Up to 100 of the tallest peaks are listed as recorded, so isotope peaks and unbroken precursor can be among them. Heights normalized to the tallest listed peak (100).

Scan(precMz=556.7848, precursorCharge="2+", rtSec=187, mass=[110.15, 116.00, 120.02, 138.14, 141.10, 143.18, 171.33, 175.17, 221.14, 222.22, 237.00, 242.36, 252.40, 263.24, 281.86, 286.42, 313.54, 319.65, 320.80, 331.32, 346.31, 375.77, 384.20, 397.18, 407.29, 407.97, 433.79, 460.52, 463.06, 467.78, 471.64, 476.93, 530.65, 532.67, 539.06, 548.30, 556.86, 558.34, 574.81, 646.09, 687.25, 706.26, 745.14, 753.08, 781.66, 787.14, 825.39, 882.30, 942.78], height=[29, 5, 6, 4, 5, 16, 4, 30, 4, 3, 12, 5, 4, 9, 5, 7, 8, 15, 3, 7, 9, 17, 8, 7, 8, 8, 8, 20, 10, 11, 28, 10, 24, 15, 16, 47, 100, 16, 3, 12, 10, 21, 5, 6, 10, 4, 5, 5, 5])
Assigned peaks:
  175.17 y1 +R
  331.32 y2 +R
  460.52 y3 +E
  706.26 y5 +MD
  471.64 y7²⁺ +VH
  171.33 b2 +AV
  407.29 b4 +VH
  825.39 y6-H2O
  252.40 b3-H2O
  143.18 a2
  242.36 a3
  110.15 Imm-H
Plausible peptides:
1. AVVHMDERR | 0.98
PTMs: none | Calculated monoisotopic mass: 1111.5557 Da | Explained intensity: 28% | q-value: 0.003 | Precursor neutral mass: 1111.555 Da

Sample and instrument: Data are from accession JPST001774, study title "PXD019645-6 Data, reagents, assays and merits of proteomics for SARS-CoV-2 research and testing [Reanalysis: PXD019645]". Digest: trypsin. The data come from Orbitrap Fusion Lumos. Expect fragment mass errors of up to 0.5 m/z.